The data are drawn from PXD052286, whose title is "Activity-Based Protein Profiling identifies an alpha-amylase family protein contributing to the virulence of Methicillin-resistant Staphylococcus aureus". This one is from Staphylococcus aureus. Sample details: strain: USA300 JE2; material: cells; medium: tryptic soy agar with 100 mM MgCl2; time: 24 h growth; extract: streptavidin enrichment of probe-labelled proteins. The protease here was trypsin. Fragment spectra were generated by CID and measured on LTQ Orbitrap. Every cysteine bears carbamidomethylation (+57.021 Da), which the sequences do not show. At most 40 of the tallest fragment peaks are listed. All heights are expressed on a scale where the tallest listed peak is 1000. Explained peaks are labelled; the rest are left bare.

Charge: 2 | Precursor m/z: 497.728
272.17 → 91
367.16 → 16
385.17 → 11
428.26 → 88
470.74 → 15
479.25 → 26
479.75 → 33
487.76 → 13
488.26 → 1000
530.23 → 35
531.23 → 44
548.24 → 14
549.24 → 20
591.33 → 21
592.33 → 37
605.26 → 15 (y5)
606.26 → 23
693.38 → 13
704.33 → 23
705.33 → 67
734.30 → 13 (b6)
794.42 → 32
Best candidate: LFEDDNNK - 90%
Mods: none
Backbone bonds with an ion: 2 of 7
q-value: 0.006
Stretches of unproven order: L1-E3, D4-N6, N7-K8